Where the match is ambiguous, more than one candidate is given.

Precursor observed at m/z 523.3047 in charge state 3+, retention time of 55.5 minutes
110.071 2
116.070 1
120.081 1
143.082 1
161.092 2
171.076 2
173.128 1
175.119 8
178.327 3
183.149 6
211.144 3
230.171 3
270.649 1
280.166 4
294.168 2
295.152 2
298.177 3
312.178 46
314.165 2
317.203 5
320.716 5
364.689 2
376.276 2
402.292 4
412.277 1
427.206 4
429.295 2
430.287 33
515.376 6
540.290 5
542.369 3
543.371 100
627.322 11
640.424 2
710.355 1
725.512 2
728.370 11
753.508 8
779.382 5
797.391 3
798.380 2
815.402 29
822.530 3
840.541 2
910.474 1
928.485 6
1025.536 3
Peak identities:
175.119  y1
312.178  y2
427.206  y3
540.290  y4
270.649  y4^2
627.322  y5
314.165  y5^2
728.370  y6
364.689  y6^2
815.402  y7
928.485  y8
1025.536  y9
317.203  b1
430.287  b2
543.371  b3
640.424  b4
753.508  b5
840.541  b6
294.168  y2-18
295.152  y2-17
710.355  y6-18
797.391  y7-18
798.380  y7-17
910.474  y8-18
412.277  b2-18
822.530  b6-18
402.292  a2
515.376  a3
725.512  a5
183.149  internal-LP-28
211.144  internal-LP
280.166  internal-PLS-18
298.177  internal-PLS
110.071  imm H
230.171  intact tag
Interpretation: (tmt)-SLLPLSTSLDHR, probability 0.99
Monoisotopic mass: 1566.8932 Da
Mass error: -0.6 ppm
Cleavages seen: 11 of 11
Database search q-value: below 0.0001
Protein match: Gem-associated protein 5 (GEMIN5, Q8TEQ6)
Residues: 847-858

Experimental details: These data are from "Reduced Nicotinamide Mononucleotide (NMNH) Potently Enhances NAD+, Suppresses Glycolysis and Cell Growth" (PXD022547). Source organism: Homo sapiens. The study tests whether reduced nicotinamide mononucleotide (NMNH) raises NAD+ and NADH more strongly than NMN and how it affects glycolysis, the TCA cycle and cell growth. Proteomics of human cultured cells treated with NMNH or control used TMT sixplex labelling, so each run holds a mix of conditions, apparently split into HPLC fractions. Sample conditions: material: cultured cells. Cleavage enzyme: trypsin. Precursors were fragmented using HCD; instrument: Orbitrap Fusion Lumos.